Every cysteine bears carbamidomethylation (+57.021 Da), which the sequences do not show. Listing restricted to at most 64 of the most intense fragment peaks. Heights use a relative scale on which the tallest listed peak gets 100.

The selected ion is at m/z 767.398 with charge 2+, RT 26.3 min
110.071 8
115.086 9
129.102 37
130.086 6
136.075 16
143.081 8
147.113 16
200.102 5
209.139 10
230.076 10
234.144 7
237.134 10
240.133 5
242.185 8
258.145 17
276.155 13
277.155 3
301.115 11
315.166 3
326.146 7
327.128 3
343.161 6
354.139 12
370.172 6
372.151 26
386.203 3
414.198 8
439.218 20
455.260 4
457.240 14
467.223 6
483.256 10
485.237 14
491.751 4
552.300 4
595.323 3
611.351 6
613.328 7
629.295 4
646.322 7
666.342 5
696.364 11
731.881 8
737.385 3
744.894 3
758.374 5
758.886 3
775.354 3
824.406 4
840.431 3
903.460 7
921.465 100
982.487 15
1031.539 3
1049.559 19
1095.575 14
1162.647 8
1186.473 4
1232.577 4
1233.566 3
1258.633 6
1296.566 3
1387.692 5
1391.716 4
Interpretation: AAGGDLKPSANLYEK, probability 0.99
Mods: none
Calculated mass: 1532.7835 Da
Backbone bonds with an ion: 13 of 14
Neutral mass: 1532.781 Da
Stretches of unproven order: G4-D5
Peak labels:
110.071 8 ?
115.086 9 a2+
129.102 37 y1-H2O+
130.086 6 y1-NH3+
136.075 16 imm Y
143.081 8 b2+
147.113 16 y1+
200.102 5 b3+
209.139 10 ?
230.076 10 int(GGD)
234.144 7 ?
237.134 10 ?
240.133 5 ?
242.185 8 int(LK)
258.145 17 y2-H2O+
276.155 13 y2+
277.155 3 int(LY)
301.115 11 int(AGGD)
315.166 3 ?
326.146 7 ?
327.128 3 ?
343.161 6 int(GGDL)
354.139 12 b5-H2O+
370.172 6 int(PSAN)
372.151 26 b5+
386.203 3 int(SANL)
414.198 8 ?
439.218 20 y3+
455.260 4 ?
457.240 14 a6+
467.223 6 b6-H2O+
483.256 10 int(PSANL)
485.237 14 b6+
491.751 4 b11++
552.300 4 y4+
595.323 3 b7-H2O+
611.351 6 ?
613.328 7 b7+
629.295 4 ?
646.322 7 int(PSANLY)
666.342 5 y5+
696.364 11 y13++
731.881 8 y14++
737.385 3 y6+
744.894 3 ?
758.374 5 ?
758.886 3 precursor-NH3++
775.354 3 ?
824.406 4 y7+
840.431 3 ?
903.460 7 y8-H2O+
921.465 100 y8+
982.487 15 b11+
1031.539 3 y9-H2O+
1049.559 19 y9+
1095.575 14 b12+
1162.647 8 y10+
1186.473 4 ?
1232.577 4 ?
1233.566 3 ?
1258.633 6 b13+
1296.566 3 ?
1387.692 5 b14+
1391.716 4 y13+

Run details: Experimental condition: run type: standard. MS/MS fragmentation: HCD. Source: synthetic peptides.